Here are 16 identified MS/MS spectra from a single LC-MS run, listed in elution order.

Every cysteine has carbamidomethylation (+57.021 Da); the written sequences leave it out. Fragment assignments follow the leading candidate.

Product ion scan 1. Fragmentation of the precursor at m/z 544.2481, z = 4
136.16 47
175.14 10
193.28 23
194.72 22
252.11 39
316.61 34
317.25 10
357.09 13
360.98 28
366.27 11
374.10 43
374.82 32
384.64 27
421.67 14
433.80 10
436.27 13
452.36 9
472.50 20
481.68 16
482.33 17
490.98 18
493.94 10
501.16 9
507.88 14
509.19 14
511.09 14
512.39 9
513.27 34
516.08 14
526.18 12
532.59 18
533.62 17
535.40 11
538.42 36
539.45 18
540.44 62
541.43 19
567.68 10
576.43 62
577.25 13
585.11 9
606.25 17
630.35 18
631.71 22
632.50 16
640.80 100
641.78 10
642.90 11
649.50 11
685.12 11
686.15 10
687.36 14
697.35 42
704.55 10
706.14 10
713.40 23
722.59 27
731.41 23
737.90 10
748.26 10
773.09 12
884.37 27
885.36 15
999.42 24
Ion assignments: 175.14 (y1); 576.43 (y9 2+); 640.80 (y10 2+); 722.59 (y11 2+); 773.09 (y12 2+); 501.16 (b5); 630.35 (b6); 731.41 (b7); 366.27 (b7 2+); 512.39 (b9 2+); 713.40 (b7-H2O or y11-H2O 2+); 136.16 (immonium Y)
ID: ASRGEETYEAHCTSTYRR
How sure: very high

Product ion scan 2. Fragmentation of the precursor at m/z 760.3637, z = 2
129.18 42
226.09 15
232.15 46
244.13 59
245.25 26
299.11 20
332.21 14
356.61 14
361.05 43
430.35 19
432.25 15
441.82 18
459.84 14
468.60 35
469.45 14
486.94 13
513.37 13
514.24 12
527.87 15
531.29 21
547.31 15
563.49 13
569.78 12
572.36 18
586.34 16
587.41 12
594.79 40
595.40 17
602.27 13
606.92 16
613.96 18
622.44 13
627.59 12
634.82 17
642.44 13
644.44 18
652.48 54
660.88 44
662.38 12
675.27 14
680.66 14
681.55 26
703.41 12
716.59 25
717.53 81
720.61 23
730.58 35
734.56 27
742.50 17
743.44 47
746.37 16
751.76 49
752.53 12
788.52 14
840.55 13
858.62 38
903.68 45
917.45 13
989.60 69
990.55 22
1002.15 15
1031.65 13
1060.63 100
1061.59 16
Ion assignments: 232.15 (y2); 361.05 (y3); 602.27 (y5); 730.58 (y6); 858.62 (y7); 989.60 (y8); 1060.63 (y9); 594.79 (y10 2+); 652.48 (y11 2+); 332.21 (b3); 531.29 (b5); 662.38 (b6); 840.55 (y7-H2O); 513.37 (b5-H2O); 644.44 (b6-H2O); 432.25 (a4); 751.76 (precursor-H2O 2+); 990.55 (y8 isotope); 1061.59 (y9 isotope)
ID: SEDKAMQQQIEGR
How sure: very high

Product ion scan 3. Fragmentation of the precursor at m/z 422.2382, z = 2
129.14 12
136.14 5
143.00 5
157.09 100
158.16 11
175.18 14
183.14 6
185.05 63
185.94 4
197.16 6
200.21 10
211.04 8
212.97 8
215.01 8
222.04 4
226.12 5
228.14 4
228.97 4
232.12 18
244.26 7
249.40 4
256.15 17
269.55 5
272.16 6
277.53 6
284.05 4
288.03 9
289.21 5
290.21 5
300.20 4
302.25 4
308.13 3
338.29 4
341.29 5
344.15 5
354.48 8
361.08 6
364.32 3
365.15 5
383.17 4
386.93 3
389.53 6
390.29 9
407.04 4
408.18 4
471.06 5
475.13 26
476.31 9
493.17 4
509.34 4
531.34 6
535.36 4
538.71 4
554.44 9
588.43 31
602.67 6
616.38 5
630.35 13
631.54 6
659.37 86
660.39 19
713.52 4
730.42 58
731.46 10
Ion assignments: 175.18 (y1); 232.12 (y2); 361.08 (y3); 475.13 (y4); 588.43 (y5); 659.37 (y6); 730.42 (y7); 185.05 (b2); 256.15 (b3); 344.15 (y3-NH3); 157.09 (a2); 228.14 (a3); 476.31 (y4 isotope); 660.39 (y6 isotope); 731.46 (y7 isotope)
ID: IAALNEGR
How sure: very high

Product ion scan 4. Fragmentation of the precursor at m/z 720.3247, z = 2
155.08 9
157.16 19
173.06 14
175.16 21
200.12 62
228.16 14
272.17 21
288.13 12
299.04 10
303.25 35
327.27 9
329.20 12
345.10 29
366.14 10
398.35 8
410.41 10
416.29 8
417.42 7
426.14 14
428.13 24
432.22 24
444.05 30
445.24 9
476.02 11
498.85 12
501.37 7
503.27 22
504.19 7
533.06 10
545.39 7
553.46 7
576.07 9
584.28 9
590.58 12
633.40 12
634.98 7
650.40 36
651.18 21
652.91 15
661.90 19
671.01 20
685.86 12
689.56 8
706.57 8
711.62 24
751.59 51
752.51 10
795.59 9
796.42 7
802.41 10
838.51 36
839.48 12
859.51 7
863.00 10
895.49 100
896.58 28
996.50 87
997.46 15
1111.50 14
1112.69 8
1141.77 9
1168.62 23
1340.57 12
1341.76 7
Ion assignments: 175.16 (y1); 303.25 (y3); 432.22 (y4); 503.27 (y5); 650.40 (y6); 751.59 (y7); 838.51 (y8); 895.49 (y9); 996.50 (y10); 498.85 (y10 2+); 1111.50 (y11); 1168.62 (y12); 1340.57 (y14); 671.01 (y14 2+); 157.16 (b2); 272.17 (b3); 329.20 (b4); 444.05 (b5); 545.39 (b6); 228.16 (y2-H2O); 426.14 (b5-H2O); 584.28 (b7-H2O); 416.29 (a5); 633.40 (y6-NH3 or y13-H2O 2+); 711.62 (precursor-H2O 2+); 445.24 (b5 isotope); 504.19 (y5 isotope); 752.51 (y7 isotope); 839.48 (y8 isotope); 896.58 (y9 isotope); 997.46 (y10 isotope); 1112.69 (y11 isotope); 1341.76 (y14 isotope)
ID: VGDGDTGSTFAEGAR
How sure: very high

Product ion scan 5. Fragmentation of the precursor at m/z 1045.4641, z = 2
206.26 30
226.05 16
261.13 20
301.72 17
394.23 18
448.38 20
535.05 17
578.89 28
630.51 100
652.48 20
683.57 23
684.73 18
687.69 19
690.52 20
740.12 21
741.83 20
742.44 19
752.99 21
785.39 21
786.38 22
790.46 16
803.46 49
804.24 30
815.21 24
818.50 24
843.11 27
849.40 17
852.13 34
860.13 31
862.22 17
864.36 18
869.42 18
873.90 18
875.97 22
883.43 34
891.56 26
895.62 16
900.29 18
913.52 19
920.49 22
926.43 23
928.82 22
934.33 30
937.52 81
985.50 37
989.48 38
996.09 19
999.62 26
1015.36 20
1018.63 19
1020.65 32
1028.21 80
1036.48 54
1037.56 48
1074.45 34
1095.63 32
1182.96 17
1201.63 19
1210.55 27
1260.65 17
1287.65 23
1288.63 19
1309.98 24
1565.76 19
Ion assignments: 803.46 (y8); 1095.63 (y10); 1210.55 (y11); 1565.76 (y15); 852.13 (y16 2+); 937.52 (y18 2+); 1287.65 (b12); 895.62 (b17 2+); 785.39 (y8-H2O); 786.38 (y8-NH3); 1036.48 (precursor-H2O 2+); 1288.63 (b12 isotope)
ID: TDGNHGAQVDYEPNSFGGPK
How sure: high

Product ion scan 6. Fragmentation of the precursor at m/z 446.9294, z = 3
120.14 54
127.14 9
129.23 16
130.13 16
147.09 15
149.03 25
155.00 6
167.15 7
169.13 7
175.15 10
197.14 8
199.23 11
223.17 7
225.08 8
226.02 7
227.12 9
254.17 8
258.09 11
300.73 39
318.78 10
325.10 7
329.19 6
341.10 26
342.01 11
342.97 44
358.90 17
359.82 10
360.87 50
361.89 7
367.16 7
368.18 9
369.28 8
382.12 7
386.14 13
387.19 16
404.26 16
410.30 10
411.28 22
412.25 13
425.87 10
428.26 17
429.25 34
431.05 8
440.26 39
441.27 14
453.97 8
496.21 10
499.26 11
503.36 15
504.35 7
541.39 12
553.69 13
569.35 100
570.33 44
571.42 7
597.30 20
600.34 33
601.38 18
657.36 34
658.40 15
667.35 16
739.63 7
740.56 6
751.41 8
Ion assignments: 147.09 (y1); 404.26 (y3); 503.36 (y4); 600.34 (y5); 300.73 (y5 2+); 657.36 (y6); 329.19 (y6 2+); 440.26 (b4); 569.35 (b5); 597.30 (b11 2+); 387.19 (y3-NH3); 541.39 (a5); 441.27 (b4 isotope); 504.35 (y4 isotope); 570.33 (b5 isotope); 658.40 (y6 isotope)
ID: RLAVELGPVQEK
How sure: very high

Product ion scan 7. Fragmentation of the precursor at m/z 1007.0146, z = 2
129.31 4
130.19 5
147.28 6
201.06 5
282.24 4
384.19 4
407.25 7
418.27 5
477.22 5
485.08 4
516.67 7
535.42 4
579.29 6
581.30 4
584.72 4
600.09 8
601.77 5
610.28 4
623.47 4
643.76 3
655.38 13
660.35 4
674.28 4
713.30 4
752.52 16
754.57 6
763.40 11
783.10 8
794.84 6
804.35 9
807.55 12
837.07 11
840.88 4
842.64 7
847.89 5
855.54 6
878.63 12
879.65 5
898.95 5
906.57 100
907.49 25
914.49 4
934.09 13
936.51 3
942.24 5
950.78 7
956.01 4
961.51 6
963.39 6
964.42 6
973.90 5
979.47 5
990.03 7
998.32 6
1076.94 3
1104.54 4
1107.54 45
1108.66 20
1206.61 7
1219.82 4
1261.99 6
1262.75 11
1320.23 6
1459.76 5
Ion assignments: 147.28 (y1); 655.38 (y5); 752.52 (y6); 1107.54 (y10); 1206.61 (y11); 623.47 (b5); 807.55 (b7); 906.57 (b8); 1459.76 (b14); 934.09 (b17 2+); 130.19 (y1-NH3); 936.51 (y8-NH3); 477.22 (b4-NH3); 878.63 (a8); 804.35 (y15 2+ or b15 2+); 907.49 (b8 isotope); 1108.66 (y10 isotope)
ID: LHRSELAVPGSNPTFMEK
How sure: very high

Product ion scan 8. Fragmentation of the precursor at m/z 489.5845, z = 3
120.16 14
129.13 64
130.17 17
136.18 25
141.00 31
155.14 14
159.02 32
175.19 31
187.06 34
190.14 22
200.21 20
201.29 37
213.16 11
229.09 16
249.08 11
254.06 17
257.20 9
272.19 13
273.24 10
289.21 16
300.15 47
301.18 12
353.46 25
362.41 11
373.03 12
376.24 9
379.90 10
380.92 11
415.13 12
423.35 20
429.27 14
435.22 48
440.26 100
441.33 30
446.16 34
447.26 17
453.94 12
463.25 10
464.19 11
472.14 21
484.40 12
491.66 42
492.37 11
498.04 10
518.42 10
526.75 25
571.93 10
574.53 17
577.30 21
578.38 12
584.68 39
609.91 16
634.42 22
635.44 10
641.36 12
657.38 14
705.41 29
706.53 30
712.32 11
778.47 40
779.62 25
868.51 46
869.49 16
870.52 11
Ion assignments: 175.19 (y1); 440.26 (y4); 577.30 (y5); 289.21 (y5 2+); 634.42 (y6); 705.41 (y7); 353.46 (y7 2+); 868.51 (y8); 435.22 (y8 2+); 491.66 (y9 2+); 526.75 (y10 2+); 584.68 (y11 2+); 187.06 (b2); 300.15 (b3); 415.13 (b4); 446.16 (b9 2+); 229.09 (y2-NH3); 159.02 (a2); 272.19 (a3); 136.18 (immonium Y); 441.33 (y4 isotope); 635.44 (y6 isotope); 869.49 (y8 isotope)
ID: ADIDALYAGHPPAR
How sure: very high

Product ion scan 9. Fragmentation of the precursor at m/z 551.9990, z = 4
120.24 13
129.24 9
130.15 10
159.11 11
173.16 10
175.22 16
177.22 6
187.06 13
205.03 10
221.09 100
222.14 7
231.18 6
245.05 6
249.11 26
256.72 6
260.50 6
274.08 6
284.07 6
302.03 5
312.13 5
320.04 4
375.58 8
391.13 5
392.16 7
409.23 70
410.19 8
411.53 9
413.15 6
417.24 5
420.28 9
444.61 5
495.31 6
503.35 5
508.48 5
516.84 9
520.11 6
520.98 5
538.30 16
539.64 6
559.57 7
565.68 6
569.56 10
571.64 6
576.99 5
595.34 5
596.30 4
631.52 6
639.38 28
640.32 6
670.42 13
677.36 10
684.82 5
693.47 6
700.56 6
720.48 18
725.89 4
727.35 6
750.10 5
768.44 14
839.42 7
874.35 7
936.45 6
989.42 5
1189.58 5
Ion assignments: 175.22 (y1); 312.13 (y2); 409.23 (y3); 205.03 (y3 2+); 538.30 (y4); 639.38 (y5); 768.44 (y6); 839.42 (y7); 420.28 (y7 2+); 249.11 (b2); 411.53 (b7 2+); 936.45 (b8); 231.18 (b2-H2O); 221.09 (a2); 120.24 (immonium F); 159.11 (immonium W); 410.19 (y3 isotope); 640.32 (y5 isotope)
ID: TFEDSKIDWDEAETEPHR
How sure: very high

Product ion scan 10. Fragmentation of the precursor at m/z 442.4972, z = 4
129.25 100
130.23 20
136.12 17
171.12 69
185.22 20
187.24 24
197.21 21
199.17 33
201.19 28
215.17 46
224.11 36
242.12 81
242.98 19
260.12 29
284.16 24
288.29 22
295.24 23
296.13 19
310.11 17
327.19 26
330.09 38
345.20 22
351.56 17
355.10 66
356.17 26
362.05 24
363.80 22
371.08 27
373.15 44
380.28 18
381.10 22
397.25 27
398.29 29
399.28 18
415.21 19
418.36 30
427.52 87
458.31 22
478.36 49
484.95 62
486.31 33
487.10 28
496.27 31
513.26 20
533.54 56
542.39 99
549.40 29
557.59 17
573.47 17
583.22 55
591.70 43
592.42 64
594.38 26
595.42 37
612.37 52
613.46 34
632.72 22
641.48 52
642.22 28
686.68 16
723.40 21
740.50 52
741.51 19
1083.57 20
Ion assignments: 284.16 (y2); 398.29 (y3); 513.26 (y4); 612.37 (y5); 740.50 (y6); 427.52 (y7 2+); 484.95 (y8 2+); 1083.57 (y9); 542.39 (y9 2+); 591.70 (y10 2+); 641.48 (y11 2+); 260.12 (b3); 373.15 (b4); 486.31 (b5); 380.28 (y3-H2O); 594.38 (y5-H2O); 723.40 (y6-NH3); 242.12 (b3-H2O); 741.51 (y6 isotope)
ID: ASTLIVVDDIKVDNHK
How sure: very high

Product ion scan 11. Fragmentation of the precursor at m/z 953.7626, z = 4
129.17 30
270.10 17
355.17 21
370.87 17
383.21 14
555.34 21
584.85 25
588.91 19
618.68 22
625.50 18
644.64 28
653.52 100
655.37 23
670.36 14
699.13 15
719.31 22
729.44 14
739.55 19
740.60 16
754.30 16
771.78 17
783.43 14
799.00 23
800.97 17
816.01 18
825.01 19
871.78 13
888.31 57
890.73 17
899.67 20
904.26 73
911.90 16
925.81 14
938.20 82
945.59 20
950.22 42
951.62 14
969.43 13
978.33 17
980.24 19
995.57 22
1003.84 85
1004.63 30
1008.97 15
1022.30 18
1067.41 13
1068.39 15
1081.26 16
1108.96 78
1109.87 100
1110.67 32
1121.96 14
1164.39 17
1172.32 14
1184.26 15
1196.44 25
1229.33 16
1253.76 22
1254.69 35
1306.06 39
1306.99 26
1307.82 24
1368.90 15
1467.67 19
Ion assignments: 739.55 (y6); 951.62 (y8); 1109.87 (y10); 1306.06 (y12); 653.52 (y12 2+); 904.26 (y17 2+); 978.33 (y29 3+); 355.17 (b4); 1253.76 (b13); 1368.90 (b14); 1003.84 (b21 2+); 1108.96 (b23 2+); 129.17 (y1-H2O); 1164.39 (y23-H2O 2+); 1110.67 (y10 isotope); 1306.99 (y12 isotope)
ID: LSPGDKVIAGESVDVKPGNAAPIGSM(+15.99)PVGTIVHNVELK
How sure: high

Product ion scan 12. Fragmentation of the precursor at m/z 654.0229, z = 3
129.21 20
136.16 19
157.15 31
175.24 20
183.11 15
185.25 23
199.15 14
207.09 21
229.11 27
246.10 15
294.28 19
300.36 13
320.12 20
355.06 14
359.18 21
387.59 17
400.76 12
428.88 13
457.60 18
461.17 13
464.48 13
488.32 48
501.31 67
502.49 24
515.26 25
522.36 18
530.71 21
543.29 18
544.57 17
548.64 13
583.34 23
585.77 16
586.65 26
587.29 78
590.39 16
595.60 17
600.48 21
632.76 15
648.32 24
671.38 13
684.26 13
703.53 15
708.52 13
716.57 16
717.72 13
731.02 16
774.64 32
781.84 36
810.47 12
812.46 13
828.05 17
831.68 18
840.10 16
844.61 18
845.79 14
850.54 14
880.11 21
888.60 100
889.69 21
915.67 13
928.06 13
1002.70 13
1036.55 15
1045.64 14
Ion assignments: 175.24 (y1); 246.10 (y2); 488.32 (y4); 587.29 (y5); 716.57 (y6); 1002.70 (y9); 840.10 (y15 2+); 185.25 (b2); 774.64 (b7); 157.15 (a2 or y1-H2O); 359.18 (y3 or y6 2+); 888.60 (y8 or y16 2+); 648.32 (precursor-H2O 3+)
ID: LAPLLHELANGDEVEIAR
How sure: very high

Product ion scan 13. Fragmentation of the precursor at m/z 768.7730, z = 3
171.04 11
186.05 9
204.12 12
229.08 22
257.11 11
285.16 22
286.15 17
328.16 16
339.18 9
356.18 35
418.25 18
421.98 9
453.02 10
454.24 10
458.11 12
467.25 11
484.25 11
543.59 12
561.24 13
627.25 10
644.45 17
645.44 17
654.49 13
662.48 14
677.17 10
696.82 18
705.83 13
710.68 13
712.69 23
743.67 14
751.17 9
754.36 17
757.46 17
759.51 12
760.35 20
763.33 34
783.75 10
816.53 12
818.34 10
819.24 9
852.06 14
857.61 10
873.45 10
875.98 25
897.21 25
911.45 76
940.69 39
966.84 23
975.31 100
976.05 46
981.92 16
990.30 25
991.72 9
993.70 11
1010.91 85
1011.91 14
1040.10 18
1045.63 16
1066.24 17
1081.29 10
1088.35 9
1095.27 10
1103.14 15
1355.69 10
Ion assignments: 644.45 (y6); 757.46 (y7); 662.48 (y12 2+); 818.34 (y15 2+); 875.98 (y16 2+); 911.45 (y17 2+); 975.31 (y18 2+); 1010.91 (y19 2+); 1103.14 (y21 2+); 285.16 (b3); 356.18 (b4); 484.25 (b5); 759.51 (y14-H2O 2+); 339.18 (b4-NH3); 467.25 (b5-NH3); 257.11 (a3); 328.16 (a4); 627.25 (b12 2+ or y6-NH3)
ID: VGQAQADVIVRDPVVLTGTLPR
How sure: very high

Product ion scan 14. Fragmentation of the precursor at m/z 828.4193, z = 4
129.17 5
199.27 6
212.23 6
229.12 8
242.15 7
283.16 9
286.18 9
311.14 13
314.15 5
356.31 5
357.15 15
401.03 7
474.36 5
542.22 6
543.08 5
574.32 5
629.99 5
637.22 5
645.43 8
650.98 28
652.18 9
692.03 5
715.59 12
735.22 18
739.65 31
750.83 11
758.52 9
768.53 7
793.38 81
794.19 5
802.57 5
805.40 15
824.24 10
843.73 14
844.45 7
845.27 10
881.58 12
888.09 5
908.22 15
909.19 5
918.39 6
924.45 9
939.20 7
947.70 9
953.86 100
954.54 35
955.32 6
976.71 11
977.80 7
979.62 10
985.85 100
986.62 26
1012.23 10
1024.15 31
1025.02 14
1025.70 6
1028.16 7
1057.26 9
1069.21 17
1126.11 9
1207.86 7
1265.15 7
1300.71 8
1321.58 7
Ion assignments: 474.36 (y4); 715.59 (y6); 844.45 (y7); 629.99 (y11 2+); 735.22 (y13 2+); 908.22 (y17 2+); 976.71 (y18 2+); 1012.23 (y19 2+); 1069.21 (y20 2+); 750.83 (y21 3+); 805.40 (y22 3+); 843.73 (y23 3+); 924.45 (y25 3+); 985.85 (y27 3+); 1024.15 (y28 3+); 129.17 (b2); 242.15 (b3); 357.15 (b4); 286.18 (y2-H2O); 768.53 (b15-H2O 2+); 824.24 (precursor-H2O 4+)
ID: AGIDPSEIDYINAHGTSTPLGDELELKAVER
How sure: very high

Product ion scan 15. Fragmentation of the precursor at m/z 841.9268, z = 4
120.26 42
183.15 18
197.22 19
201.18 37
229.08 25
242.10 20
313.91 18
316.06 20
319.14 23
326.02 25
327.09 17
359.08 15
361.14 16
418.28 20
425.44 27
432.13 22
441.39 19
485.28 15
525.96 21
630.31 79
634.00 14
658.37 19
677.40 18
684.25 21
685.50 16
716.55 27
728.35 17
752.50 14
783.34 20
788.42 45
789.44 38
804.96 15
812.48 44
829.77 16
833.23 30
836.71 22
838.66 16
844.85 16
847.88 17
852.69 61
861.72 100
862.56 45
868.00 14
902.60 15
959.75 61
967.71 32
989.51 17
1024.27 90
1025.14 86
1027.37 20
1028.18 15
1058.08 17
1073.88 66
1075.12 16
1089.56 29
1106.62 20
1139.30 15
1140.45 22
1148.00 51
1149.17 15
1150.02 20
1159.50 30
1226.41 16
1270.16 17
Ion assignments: 418.28 (y4); 630.31 (y6); 788.42 (y8); 902.60 (y9); 1106.62 (y11); 525.96 (b10 2+); 861.72 (b17 2+); 959.75 (b19 2+); 1024.27 (b20 2+); 1073.88 (b21 2+); 1089.56 (y11-NH3); 852.69 (b17-H2O 2+); 658.37 (a7); 120.26 (immonium F)
ID: ALIDDTGKHVPYAGPSVPVEVLGFNGTPDAGDR
How sure: high

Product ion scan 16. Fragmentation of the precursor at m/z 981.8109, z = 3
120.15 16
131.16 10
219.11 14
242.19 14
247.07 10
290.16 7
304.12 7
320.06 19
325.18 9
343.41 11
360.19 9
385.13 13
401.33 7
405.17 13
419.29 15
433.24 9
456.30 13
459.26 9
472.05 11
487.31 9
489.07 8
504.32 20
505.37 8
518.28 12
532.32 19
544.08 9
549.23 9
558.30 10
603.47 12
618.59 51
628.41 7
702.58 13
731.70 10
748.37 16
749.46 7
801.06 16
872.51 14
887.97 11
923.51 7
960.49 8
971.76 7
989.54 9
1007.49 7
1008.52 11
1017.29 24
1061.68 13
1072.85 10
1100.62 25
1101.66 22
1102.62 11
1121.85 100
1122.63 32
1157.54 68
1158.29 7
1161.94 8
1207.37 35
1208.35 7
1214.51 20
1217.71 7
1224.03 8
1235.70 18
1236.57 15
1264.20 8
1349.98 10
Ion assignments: 290.16 (y2); 1235.70 (y10); 618.59 (y10 2+); 887.97 (y15 2+); 1121.85 (y20 2+); 748.37 (y20 3+); 1157.54 (y21 2+); 247.07 (b2); 419.29 (b4); 532.32 (b5); 702.58 (b7); 989.54 (y8-H2O); 1217.71 (y10-H2O); 401.33 (b4-H2O); 219.11 (a2); 603.47 (a6); 504.32 (y8 2+ or a5); 120.15 (immonium F); 1236.57 (y10 isotope)
ID: VFGDLVAPLGSLGFGYDPMFRPEGMDR
How sure: high

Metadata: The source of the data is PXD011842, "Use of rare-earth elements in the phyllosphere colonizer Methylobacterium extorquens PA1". The sample material stems from Methylorubrum extorquens PA1. The sample: strain: PA1; material: bacterial cells. The digesting enzyme was trypsin. Data were collected with HCD fragmentation on Orbitrap Fusion. Fragment tolerance: 0.5 m/z.